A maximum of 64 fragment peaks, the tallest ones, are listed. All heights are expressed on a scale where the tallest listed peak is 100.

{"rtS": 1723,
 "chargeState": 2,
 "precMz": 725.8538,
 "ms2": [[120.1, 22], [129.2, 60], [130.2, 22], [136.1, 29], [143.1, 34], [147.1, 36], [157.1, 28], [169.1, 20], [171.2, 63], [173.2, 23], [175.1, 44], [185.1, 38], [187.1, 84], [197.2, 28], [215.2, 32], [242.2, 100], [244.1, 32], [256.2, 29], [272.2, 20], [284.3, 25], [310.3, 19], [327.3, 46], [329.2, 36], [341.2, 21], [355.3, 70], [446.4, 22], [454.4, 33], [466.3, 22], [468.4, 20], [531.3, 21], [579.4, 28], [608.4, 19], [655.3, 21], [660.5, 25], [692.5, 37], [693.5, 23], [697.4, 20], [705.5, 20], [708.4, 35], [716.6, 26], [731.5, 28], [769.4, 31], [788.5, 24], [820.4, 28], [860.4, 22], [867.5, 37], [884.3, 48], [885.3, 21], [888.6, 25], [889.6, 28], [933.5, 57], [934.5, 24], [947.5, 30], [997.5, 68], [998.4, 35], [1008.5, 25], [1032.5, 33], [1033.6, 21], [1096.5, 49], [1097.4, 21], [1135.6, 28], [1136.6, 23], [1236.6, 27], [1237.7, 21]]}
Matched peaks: 157.1 -> y1-H2O, 175.1 -> y1, 187.1 -> a2, 197.2 -> b2-H2O, 215.2 -> b2, 272.2 -> y2-NH3, 531.3 -> y4, 660.5 -> y5, 731.5 -> y6, 860.4 -> y7, 947.5 -> y8, 1135.6 -> y10, 1136.6 -> y10 13C, 1236.6 -> y11, 1237.7 -> y11 13C
Ranking:
* TLTSTSEAELENR (confidence 99%)
Modifications: none
Elemental formula: C58H99N17O26
Calculated mass: 1449.6947 Da
Error: -1.1 ppm
Matched intensity: 22%
Bonds covered: 8 of 12
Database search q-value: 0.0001
Precursor neutral mass: 1449.693 Da
Residues whose order the peaks leave open: T1-L2, S4-T5, L10-N12

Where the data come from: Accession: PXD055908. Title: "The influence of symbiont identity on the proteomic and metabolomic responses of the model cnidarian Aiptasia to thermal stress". The sample was obtained from Exaiptasia diaphana. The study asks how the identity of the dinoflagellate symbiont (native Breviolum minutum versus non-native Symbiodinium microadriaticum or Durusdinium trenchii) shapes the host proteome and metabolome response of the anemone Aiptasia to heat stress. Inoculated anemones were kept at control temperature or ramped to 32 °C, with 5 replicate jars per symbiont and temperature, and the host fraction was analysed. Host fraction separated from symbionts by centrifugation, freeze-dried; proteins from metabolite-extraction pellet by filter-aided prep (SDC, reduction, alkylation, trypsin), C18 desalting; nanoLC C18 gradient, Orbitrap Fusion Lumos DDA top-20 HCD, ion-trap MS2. The sample: material: host tissue fraction (symbionts removed). Peptides were produced with trypsin as the protease. MS2 spectra: HCD, acquired on Orbitrap Fusion Lumos. Fragments were measured at unit resolution, so match them within 0.5 m/z.